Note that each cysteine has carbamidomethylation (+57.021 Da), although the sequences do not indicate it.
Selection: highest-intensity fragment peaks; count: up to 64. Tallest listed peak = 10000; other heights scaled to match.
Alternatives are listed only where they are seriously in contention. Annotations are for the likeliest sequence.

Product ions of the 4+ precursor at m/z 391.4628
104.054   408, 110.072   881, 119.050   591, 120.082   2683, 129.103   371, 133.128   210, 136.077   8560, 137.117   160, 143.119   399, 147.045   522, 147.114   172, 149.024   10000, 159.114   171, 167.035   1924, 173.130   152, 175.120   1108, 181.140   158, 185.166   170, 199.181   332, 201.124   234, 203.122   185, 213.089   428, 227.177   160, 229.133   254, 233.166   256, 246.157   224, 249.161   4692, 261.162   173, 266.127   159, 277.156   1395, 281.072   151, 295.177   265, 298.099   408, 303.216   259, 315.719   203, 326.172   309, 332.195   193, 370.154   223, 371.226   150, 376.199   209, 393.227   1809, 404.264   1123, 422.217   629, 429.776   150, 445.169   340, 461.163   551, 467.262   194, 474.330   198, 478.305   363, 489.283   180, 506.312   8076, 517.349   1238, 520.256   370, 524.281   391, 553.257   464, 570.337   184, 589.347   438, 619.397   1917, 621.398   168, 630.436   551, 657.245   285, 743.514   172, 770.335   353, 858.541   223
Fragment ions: 136.077: immonium Y, 120.082: immonium F, 517.349: y4, 404.264: y3, 175.120: y1, 110.072: immonium H, 461.163: b3, 630.436: y5, 478.305: y8²⁺, 445.169: internal CHF, 326.172: internal PDL, 303.216: y2, 858.541: y7, 315.719: y5²⁺, 467.262: y11³⁺, 743.514: y6, 429.776: y7²⁺
Peptide: YCHFPDLLLTKR
Estimated probability: 99%
Molecular formula: C72H111N19O18S
Share of listed intensity explained: 32%
Cleavages seen: 10 of 11
Protein's organism: Homo sapiens
Stretches of unproven order: C2-H3

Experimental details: organism=Homo sapiens. Acquired with HCD fragmentation.